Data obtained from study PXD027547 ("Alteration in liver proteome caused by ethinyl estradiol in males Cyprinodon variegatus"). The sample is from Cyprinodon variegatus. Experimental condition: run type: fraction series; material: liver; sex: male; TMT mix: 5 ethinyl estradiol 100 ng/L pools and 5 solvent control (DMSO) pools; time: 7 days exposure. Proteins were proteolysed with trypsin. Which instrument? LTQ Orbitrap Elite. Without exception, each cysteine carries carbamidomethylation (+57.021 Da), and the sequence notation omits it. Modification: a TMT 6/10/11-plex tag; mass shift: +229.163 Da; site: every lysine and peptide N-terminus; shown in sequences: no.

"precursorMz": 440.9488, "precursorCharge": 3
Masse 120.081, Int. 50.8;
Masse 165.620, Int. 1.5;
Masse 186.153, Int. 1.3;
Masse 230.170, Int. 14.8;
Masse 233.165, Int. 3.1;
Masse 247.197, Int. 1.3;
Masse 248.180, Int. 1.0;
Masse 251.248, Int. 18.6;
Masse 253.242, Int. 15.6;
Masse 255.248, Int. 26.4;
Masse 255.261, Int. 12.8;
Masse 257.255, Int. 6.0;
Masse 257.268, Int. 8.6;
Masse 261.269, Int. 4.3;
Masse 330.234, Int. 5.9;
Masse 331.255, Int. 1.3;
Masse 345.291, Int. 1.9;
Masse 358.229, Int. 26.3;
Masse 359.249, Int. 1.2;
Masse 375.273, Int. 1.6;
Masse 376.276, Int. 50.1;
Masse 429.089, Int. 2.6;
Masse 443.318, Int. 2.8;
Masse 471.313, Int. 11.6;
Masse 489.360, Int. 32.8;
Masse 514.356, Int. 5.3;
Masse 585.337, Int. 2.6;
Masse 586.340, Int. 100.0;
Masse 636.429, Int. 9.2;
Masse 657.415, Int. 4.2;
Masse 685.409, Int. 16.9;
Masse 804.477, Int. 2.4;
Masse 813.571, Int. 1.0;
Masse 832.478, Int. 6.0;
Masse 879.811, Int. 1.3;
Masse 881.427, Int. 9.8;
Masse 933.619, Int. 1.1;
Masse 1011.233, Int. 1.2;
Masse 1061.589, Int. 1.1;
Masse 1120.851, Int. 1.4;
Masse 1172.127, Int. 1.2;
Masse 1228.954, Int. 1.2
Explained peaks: 376.28: y1 +K, 489.36: y2 +L, 636.43: y3 +F, 358.23: b1 +Q, 471.31: b2 +I, 586.34: b3 +D, 685.41: b4 +V, 832.48: b5 +F, 359.25: y1-NH3, 330.23: a1, 443.32: a2, 657.42: a4, 804.48: a5, 120.08: imm. F, 230.17: tag ion
Putative peptide: QIDVFLK [40%]; alternatively QIDFVLK [30%]
Neutral mass: 1319.825 Da